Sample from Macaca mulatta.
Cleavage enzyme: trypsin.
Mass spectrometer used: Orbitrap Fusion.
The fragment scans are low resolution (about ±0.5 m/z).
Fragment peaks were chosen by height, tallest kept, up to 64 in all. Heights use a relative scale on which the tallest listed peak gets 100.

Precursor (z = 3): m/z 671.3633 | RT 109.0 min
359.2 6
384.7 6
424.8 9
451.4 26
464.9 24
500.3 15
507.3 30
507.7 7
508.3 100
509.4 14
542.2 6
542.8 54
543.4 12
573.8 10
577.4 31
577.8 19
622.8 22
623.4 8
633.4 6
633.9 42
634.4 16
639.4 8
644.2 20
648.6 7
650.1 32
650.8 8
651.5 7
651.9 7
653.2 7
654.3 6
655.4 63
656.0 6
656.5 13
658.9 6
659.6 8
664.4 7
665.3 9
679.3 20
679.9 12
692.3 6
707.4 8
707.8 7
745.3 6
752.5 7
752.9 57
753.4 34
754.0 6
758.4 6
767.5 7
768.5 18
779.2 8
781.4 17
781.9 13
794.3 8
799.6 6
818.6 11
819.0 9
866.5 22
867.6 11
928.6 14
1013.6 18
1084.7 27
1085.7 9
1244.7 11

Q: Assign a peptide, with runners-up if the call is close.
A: (tmtpro)-MVMTVFAC(cam)LM(ox)GK(tmtpro)
Confidence: 0.99

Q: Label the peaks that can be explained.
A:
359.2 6 ?
384.7 6 ?
424.8 9 ?
451.4 26 y1
464.9 24 y5++
500.3 15 y6++
507.3 30 b6++ or a2
507.7 7 ?
508.3 100 y2
509.4 14 y2 M+1
542.2 6 ?
542.8 54 b7++
543.4 12 ?
573.8 10 y7++
577.4 31 ?
577.8 19 ?
622.8 22 b8++
623.4 8 ?
633.4 6 ?
633.9 42 ?
634.4 16 ?
639.4 8 ?
644.2 20 ?
648.6 7 ?
650.1 32 ?
650.8 8 ?
651.5 7 ?
651.9 7 ?
653.2 7 ?
654.3 6 ?
655.4 63 y3
656.0 6 ?
656.5 13 ?
658.9 6 ?
659.6 8 ?
664.4 7 ?
665.3 9 ?
679.3 20 b9++
679.9 12 ?
692.3 6 ?
707.4 8 ?
707.8 7 ?
745.3 6 ?
752.5 7 ?
752.9 57 b10++
753.4 34 ?
754.0 6 ?
758.4 6 ?
767.5 7 b4
768.5 18 y4
779.2 8 ?
781.4 17 b11++
781.9 13 ?
794.3 8 ?
799.6 6 ?
818.6 11 ?
819.0 9 ?
866.5 22 b5
867.6 11 b5 M+1
928.6 14 y5
1013.6 18 b6
1084.7 27 b7
1085.7 9 b7 M+1
1244.7 11 b8

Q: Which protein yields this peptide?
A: Lymphocyte cytosolic protein 1 (LCP1, F7HQU5), residues 620 to 631; it is shared, with other genes numbering 2.

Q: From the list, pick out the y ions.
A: y1, y2, y3, y4, y5, y6 and y7.

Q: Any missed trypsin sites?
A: None.